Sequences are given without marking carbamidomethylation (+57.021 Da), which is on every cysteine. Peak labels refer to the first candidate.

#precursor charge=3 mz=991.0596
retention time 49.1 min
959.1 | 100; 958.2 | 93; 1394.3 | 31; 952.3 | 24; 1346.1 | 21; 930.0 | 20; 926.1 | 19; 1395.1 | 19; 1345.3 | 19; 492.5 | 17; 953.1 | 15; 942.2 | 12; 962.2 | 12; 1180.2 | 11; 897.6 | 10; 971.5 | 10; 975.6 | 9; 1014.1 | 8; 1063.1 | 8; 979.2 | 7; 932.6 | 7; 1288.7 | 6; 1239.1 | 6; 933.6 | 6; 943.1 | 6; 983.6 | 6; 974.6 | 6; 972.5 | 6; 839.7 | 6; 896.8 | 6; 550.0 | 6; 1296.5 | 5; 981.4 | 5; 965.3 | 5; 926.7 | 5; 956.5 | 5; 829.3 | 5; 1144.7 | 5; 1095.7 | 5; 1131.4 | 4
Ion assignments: 983.6 is y9, 492.5 is y9^2, 550.0 is y10^2, 981.4 is y17^2, 1144.7 is y19^2, 1180.2 is y20^2, 897.6 is y23^3, 1394.3 is y24^2, 930.0 is y24^3, 962.2 is y25^3, 839.7 is y15-H3PO4^2, 932.6 is y17-H3PO4^2, 1095.7 is y19-H3PO4^2, 1239.1 is y22-H3PO4^2, 1296.5 is y23-H3PO4^2, 974.6 is b18-H3PO4^2, 1014.1 is y18-H3PO4^2 or b18-H2O^2, 1345.3 is y24-H3PO4^2 or y23^2, 958.2 is prec-H3PO4^3
Possible identities:
  SPPDSEAYYGET[Phospho]DS[Phospho]DVDGPATQEKPR, probability 0.90
Modified residues: phosphorylation on T12 and phosphorylation on S14
Calculated monoisotopic mass: 2970.1482 Da
Error: +3.0 ppm
Share of listed intensity explained: 48%
Source protein: Synaptopodin 2-like protein (Synpo2l, Q8BWB1)
Order taken from the database: D4-E6, G10-V16, G18-R26

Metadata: Sample source (organism): Mus musculus. Recorded for this sample: material: heart; extract: phosphopeptide enrichment (Fe-IMAC); method: LTQ Orbitrap Velos, CID ion trap MS/MS. Digested with trypsin. Precursor fragmentation: CID. Low-resolution MS/MS; allow 0.5 m/z on fragment masses.